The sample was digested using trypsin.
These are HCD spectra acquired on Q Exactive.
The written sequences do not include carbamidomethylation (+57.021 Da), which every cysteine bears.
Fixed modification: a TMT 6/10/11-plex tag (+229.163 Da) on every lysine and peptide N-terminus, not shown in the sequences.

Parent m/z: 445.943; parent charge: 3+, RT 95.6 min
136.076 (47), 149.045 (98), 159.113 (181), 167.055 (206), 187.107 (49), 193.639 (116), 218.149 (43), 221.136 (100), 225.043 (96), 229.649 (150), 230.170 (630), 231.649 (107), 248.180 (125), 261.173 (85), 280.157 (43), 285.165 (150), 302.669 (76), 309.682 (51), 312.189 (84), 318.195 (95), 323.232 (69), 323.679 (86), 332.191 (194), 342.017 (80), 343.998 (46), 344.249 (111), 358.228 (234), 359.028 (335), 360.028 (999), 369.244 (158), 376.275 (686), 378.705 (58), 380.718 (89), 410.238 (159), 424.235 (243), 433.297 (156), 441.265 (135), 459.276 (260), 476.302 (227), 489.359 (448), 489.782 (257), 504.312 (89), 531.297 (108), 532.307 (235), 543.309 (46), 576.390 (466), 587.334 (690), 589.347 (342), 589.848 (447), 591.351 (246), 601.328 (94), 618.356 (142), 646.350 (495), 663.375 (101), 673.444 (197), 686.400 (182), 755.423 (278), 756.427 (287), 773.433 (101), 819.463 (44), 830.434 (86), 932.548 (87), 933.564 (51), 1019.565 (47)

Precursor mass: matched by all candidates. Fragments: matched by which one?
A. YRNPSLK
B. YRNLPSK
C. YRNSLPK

A, YRNPSLK. Looking at matched b and y ions, we get 8 for A, 4 for B and 4 for C.

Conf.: 95%
Explained peaks:
376.275,y(1)
230.170,whole tag
646.350,b(3)-17
576.390,y(3)
489.359,y(2)
424.235,b(5)^2
532.307,b(2)-17
673.444,y(4)
332.191,b(3)^2
663.375,b(3)
380.718,b(4)^2
323.679,b(3)-17^2
830.434,b(5)-17
136.076,Y immonium